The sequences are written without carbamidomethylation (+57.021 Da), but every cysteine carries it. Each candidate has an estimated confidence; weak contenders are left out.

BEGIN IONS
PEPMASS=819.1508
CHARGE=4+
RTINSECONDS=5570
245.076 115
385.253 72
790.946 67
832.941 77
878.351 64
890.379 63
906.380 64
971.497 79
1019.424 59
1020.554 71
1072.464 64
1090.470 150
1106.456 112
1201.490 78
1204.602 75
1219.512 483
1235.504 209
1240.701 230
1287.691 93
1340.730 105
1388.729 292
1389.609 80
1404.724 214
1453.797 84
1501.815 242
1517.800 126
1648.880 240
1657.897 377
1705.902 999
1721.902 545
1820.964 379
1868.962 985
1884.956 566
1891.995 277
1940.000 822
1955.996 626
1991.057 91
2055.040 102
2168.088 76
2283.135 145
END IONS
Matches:
  AETGKEMDLDEVAYGFLTVANETM(+15.99)TRPIR: 80%
  AETGKEM(+15.99)DLDEVAYGFLTVANETMTRPIR: 10%
The doubt is over which residue is modified.
Peaks accounted for for the first candidate: y3 = 385.253, y10 = 1204.602, y12 = 1404.724, y13 = 1517.800, y14²⁺ = 832.941, y15 = 1721.902, y16 = 1884.956, y17 = 1955.996, y18 = 2055.040, b10 = 1090.470, b11 = 1219.512, b13 = 1389.609, y12-CH4SO = 1340.730, y15-CH4SO = 1657.897, y16-CH4SO = 1820.964, y17-CH4SO = 1891.995, y18-CH4SO = 1991.057, b10-H2O = 1072.464, b11-H2O = 1201.490

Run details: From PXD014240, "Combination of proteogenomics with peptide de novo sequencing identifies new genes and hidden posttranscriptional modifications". Organism(s): Sordaria macrospora. Sample details: strain: R19027 (wild type); genotype: wild type; genome: PRJNA391581; material: mycelium; time: 7 days; medium: BMM liquid medium; method: trypsin digestion, pH 8. The digestion used trypsin.